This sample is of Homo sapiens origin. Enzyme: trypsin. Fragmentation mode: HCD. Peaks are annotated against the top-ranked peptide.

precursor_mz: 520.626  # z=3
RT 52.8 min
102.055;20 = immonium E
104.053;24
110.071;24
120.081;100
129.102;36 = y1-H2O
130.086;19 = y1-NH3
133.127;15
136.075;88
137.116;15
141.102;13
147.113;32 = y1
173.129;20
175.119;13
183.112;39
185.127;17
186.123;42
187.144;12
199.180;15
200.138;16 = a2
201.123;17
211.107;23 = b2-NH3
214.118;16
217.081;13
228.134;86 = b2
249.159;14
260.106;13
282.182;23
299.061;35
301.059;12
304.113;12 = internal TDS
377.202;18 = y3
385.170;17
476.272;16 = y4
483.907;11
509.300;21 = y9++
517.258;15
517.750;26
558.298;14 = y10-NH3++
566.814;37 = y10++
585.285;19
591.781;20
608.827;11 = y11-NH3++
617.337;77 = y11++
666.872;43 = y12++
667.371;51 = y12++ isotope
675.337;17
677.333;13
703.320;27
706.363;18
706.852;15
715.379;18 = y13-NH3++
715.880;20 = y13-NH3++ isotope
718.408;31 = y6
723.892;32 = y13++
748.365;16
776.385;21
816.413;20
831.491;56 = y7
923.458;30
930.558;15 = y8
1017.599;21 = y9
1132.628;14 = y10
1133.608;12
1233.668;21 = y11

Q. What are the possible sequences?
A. LNVTDSVINKVTEK (confidence 99%)

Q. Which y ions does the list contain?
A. y1, y3, y4, y6, y7, y8, y9, y10, y11, y12 and y13.

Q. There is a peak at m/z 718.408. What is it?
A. m/z 718.408, ion y6, the last 6 residues (NKVTEK), charge 1+.

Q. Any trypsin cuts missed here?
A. 1 missed: after K10.

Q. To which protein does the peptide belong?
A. Serine/threonine-protein kinase RIO1 (RIOK1, Q9BRS2), residues 125 to 138.